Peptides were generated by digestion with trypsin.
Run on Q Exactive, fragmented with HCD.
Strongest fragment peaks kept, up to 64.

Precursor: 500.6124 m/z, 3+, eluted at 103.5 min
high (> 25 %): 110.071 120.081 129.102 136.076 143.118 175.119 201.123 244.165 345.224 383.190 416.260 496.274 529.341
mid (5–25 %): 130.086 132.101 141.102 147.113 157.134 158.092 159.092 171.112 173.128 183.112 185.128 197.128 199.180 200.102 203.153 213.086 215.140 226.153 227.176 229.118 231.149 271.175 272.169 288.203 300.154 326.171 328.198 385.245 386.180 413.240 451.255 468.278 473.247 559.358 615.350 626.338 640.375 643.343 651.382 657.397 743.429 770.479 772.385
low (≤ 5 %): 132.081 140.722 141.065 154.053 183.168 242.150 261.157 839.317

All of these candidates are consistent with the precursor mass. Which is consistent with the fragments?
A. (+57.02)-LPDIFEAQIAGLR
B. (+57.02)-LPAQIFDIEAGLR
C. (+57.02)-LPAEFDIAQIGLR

Result: A, (+57.02)-LPDIFEAQIAGLR. b and y ion matches: 11 for A, 5 for B and 6 for C.

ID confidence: fairly high
Peaks accounted for: imm. F (120.081), internal DI-CO (201.123), y4 (416.260), y1 (175.119), b4 (496.274), y5 (529.341), b3 (383.190), a1 (143.118), y3 (345.224), b6 (772.385), b5 (643.343), internal DI (229.118), y6-NH3 (640.375), y6 (657.397), a4 (468.278), internal AQ (200.102), internal PDI (326.171), y1-NH3 (158.092), internal PD (213.086), internal IA-CO (157.134), internal IA (185.128), y2 (288.203), b1 (171.112), a5 (615.350), y2-NH3 (271.175), y3-NH3 (328.198), internal IF (261.157), internal QI (242.150)